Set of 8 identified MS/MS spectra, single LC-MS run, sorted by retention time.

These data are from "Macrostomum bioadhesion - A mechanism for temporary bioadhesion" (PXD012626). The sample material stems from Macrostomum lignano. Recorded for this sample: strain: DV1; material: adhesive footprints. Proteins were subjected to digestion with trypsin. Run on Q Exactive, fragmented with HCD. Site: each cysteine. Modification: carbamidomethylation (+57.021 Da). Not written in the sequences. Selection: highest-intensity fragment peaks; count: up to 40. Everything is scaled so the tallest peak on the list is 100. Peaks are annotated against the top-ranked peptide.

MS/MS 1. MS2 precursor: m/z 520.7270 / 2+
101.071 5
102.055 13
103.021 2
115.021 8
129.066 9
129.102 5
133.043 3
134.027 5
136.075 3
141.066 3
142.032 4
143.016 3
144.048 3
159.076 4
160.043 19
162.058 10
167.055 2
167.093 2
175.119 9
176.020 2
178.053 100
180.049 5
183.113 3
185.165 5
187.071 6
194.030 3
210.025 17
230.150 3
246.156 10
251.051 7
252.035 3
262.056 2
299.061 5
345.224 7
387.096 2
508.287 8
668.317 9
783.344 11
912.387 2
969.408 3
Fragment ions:
102.055	imm(E)
783.344	y6
246.156	y2
668.317	y5
129.066	b2
175.119	y1
508.287	y4
345.224	y3
101.071	a2
969.408	y8
136.075	imm(Y)
133.043	imm(C(cam))
912.387	y7
Candidate: AGEDCYVAR
Certainty: high
Molecular formula: C42H65N13O16S | Calculated monoisotopic mass: 1039.4393 Da | Precursor error: +0.1 ppm | Explained intensity: 28% | Cleavages seen: 8 of 8 | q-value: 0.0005 | Species: Macrostomum lignano | Precursor neutral mass: 1039.439 Da

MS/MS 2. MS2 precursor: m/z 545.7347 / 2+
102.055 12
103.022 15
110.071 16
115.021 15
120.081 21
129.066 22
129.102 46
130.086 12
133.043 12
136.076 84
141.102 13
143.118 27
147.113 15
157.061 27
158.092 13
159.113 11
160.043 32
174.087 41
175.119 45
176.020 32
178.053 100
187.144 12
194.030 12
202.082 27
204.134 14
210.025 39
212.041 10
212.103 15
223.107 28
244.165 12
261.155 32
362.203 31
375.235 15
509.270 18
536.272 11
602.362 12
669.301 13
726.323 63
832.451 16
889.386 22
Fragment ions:
136.076	imm(Y)
726.323	y7
129.102	y1-H2O
174.087	a2
261.155	y3
362.203	y4
202.082	b2
889.386	y8
120.081	imm(F)
509.270	y5
147.113	y1
204.134	y2
669.301	y6
133.043	imm(C(cam))
130.086	y1-NH3
Candidate: NSYGCFTGGK
Certainty: high
Molecular formula: C46H67N13O16S | Calculated monoisotopic mass: 1089.4549 Da | Precursor error: -0.1 ppm | Explained intensity: 45% | Cleavages seen: 8 of 9 | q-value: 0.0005 | Precursor neutral mass: 1089.455 Da

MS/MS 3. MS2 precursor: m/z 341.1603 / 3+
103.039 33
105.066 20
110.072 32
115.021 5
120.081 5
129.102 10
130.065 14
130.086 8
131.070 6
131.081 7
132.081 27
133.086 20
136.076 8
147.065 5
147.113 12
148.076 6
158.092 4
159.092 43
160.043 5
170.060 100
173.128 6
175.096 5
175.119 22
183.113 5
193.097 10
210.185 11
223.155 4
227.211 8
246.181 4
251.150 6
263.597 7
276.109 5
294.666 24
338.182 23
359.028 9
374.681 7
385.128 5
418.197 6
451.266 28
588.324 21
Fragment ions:
159.092	imm(W)
110.072	imm(H)
451.266	y3
294.666	y4²⁺
338.182	y2
175.119	y1
588.324	y4
136.076	imm(Y)
374.681	y5²⁺
418.197	y6²⁺
385.128	internal SCH
158.092	y1-NH3
Candidate: WSCHLYR
Certainty: high
Molecular formula: C46H64N14O11S | Calculated monoisotopic mass: 1020.4600 Da | Precursor error: -0.9 ppm | Explained intensity: 38% | Cleavages seen: 6 of 6 | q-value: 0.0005 | Species: Macrostomum lignano | Precursor neutral mass: 1020.459 Da

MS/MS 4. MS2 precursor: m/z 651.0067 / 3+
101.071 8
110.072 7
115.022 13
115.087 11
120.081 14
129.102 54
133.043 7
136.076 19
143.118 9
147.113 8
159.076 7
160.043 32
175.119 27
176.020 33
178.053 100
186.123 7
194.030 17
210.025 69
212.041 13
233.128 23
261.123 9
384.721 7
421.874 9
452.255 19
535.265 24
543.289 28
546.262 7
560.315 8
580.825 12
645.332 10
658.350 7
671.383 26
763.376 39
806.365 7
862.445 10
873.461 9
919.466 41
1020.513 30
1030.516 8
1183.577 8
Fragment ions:
919.466	y8
763.376	y6
1020.513	y9
543.289	b5
175.119	y1
671.383	b6
535.265	y4
136.076	imm(Y)
645.332	prec-NH3³⁺
862.445	y7
1183.577	y10
133.043	imm(C(cam))
159.076	b2
384.721	b7²⁺
Candidate: TGRLDKPYTGVIDCTVR
Certainty: high
Molecular formula: C83H139N25O27S | Calculated monoisotopic mass: 1949.9993 Da | Precursor error: -0.5 ppm | Explained intensity: 36% | Cleavages seen: 10 of 16 | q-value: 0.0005 | Species: Macrostomum lignano | Precursor neutral mass: 1949.998 Da

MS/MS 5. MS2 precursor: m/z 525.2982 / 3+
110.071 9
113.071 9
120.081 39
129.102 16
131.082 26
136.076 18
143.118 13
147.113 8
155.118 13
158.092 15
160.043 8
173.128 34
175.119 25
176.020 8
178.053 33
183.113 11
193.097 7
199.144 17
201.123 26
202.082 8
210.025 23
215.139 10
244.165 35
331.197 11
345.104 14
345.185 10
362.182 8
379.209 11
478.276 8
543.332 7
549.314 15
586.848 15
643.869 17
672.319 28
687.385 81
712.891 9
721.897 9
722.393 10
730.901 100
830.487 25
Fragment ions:
730.901	y14²⁺
687.385	y13²⁺
120.081	imm(F)
173.128	a2
201.123	b2
830.487	y8
175.119	y1
643.869	y12²⁺
586.848	y11²⁺
158.092	y1-NH3
549.314	y5
183.113	b2-H2O
379.209	y3
722.393	y14-NH3²⁺
721.897	y14-H2O²⁺
478.276	y4
202.082	internal SN
362.182	y3-NH3
543.332	y10²⁺
Candidate: LSSNSVRPAIAVFGR
Certainty: high
Molecular formula: C69H116N22O20 | Calculated monoisotopic mass: 1572.8736 Da | Precursor error: -0.5 ppm | Explained intensity: 59% | Cleavages seen: 10 of 14 | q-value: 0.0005 | Precursor neutral mass: 1572.873 Da

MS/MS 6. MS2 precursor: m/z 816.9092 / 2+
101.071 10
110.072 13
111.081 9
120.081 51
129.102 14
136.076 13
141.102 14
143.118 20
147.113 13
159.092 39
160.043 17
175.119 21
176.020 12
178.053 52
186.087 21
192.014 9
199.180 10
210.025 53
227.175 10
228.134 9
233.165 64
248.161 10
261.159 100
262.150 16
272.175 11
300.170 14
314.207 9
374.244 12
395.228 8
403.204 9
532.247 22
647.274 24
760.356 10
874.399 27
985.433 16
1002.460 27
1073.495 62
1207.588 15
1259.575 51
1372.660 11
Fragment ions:
261.159	b2
233.165	a2
1073.495	y9
1259.575	y10
120.081	imm(F)
159.092	imm(W)
874.399	y7
1002.460	y8
647.274	y5
532.247	y4
175.119	y1
985.433	y8-NH3
300.170	internal IW
374.244	b3
272.175	internal IW-CO
1372.660	y11
227.175	internal LI
101.071	imm(Q)
199.180	internal LI-CO
760.356	y6
228.134	internal NI
403.204	y3
Candidate: FLIWAQNIDENNR
Certainty: high
Molecular formula: C73H109N21O22 | Calculated monoisotopic mass: 1631.8056 Da | Precursor error: -1.1 ppm | Explained intensity: 66% | Cleavages seen: 10 of 12 | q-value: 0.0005 | Precursor neutral mass: 1631.804 Da

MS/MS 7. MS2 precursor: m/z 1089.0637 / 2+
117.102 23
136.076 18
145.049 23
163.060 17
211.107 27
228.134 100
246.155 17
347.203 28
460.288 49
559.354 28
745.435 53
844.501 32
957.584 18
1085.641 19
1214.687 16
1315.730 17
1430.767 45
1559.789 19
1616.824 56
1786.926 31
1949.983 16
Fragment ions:
228.134	b2
1616.824	y14
745.435	y6
460.288	y4
1430.767	y12
844.501	y7
1786.926	y16
559.354	y5
347.203	y3
211.107	b2-NH3
1085.641	y9
1559.789	y13
957.584	y8
136.076	imm(Y)
246.155	y2
1315.730	y11
1214.687	y10
1949.983	y17
Candidate: VQYGLGEDTEQIVWVLTAR
Certainty: high
Molecular formula: C98H153N25O31 | Calculated monoisotopic mass: 2176.1164 Da | Precursor error: -1.6 ppm | Explained intensity: 90% | Cleavages seen: 15 of 18 | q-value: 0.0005 | Precursor neutral mass: 2176.113 Da

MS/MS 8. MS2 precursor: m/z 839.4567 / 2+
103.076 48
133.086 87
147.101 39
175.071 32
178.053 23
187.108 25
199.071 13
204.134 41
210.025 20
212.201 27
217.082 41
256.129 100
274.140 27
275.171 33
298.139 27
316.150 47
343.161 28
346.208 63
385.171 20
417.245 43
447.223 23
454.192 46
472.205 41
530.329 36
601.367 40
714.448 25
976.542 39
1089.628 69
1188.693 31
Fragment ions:
256.129	b3-H2O
1089.628	y11
346.208	y4
316.150	internal VSE
417.245	y5
204.134	y2
472.205	b5-H2O
217.082	internal SE
601.367	y7
976.542	y10
530.329	y6
275.171	y3
175.071	b2
1188.693	y12
343.161	b4-H2O
274.140	b3
298.139	internal VSE-H2O
187.108	y2-NH3
714.448	y8
447.223	internal DFLA
199.071	internal SE-H2O
Candidate: SSVSEVLDFLALAAAGK
Certainty: high
Molecular formula: C75H124N18O25 | Calculated monoisotopic mass: 1676.8985 Da | Precursor error: +0.2 ppm | Explained intensity: 73% | Cleavages seen: 12 of 16 | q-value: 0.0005 | Precursor neutral mass: 1676.899 Da